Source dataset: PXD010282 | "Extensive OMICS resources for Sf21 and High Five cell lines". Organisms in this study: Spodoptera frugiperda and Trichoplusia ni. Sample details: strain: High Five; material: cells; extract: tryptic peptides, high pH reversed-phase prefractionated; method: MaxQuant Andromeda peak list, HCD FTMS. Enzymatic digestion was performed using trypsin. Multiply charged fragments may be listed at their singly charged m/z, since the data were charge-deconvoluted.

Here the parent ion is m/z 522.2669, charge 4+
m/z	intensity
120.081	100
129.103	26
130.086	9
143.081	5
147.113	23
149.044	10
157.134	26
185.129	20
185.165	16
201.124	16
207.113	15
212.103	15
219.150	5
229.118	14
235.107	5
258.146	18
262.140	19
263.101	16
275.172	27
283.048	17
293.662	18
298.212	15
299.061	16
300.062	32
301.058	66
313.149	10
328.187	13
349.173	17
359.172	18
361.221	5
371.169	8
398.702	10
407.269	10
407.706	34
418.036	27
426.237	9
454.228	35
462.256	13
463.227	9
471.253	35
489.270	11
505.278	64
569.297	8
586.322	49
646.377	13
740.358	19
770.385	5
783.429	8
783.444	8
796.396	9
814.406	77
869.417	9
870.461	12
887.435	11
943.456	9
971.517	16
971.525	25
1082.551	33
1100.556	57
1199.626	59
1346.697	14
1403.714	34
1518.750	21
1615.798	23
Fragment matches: [(147.113, "y1"), (262.140, "y2"), (349.173, "y3"), (462.256, "y4"), (646.377, "y6"), (783.429, "y7"), (870.461, "y8"), (971.517, "y9"), (1100.556, "y10"), (1199.626, "y11"), (1346.697, "y12"), (1403.714, "y13"), (1518.750, "y14"), (1615.798, "y15"), (471.253, "b4"), (740.358, "b7"), (129.103, "y1-H2O"), (130.086, "y1-NH3"), (1082.551, "y10-H2O"), (454.228, "b4-NH3"), (869.417, "b8-H2O"), (157.134, "AI-CO internal"), (185.129, "AI internal"), (201.124, "IS internal"), (212.103, "NP internal"), (229.118, "LD internal"), (298.212, "AII internal"), (120.081, "imm. F")]
Match: KLDNPN[Deamidated]GFVETSHAIISDK
Assignment confidence: 90%
Modifications: deamidation on N6 | Molecular formula: C91H144N24O32 | Calculated monoisotopic mass: 2085.0378 Da | Precursor mass error: +0.3 ppm | Matched intensity: 50% | Source protein: Protein 4.1 homolog isoform X1 (LOC113494423, A0A7E5VJS5) | Neutral mass: 2085.038 Da | Residues whose order the peaks leave open: K1-N4, A14-I15